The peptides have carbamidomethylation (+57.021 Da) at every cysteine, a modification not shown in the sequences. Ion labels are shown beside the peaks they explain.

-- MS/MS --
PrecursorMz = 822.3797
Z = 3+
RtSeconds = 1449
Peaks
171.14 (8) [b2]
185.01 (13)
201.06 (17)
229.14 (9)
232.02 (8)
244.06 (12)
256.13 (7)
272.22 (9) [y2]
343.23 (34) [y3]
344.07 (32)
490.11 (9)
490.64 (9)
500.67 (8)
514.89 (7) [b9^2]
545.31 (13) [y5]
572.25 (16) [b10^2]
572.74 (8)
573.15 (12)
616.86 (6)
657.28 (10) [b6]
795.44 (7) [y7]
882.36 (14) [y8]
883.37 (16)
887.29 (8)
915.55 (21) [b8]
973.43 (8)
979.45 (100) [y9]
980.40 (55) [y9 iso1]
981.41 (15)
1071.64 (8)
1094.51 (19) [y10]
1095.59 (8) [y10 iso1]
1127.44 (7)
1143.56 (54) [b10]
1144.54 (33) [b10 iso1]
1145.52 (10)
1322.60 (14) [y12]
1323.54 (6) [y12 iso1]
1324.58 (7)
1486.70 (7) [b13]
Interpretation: AVSRKDEELDPMDPSSYSDAPR
P(correct): 0.99
Modified residues: none
Organism: Homo sapiens
Neutral mass: 2464.117 Da

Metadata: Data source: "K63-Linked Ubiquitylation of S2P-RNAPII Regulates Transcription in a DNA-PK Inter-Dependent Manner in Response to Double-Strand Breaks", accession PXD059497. Taxon: Homo sapiens. Sample conditions: strain: U2OS; material: cell lysate immunoprecipitate; treatment: neocarzinostatin; time: 2 h; antibody: control IgG; extract: immunoprecipitation, on-bead digestion. Digestion protease: trypsin. Note that the data were acquired on Orbitrap Fusion Lumos with HCD fragmentation. Fragment masses are of low resolution, good to about 0.5 m/z.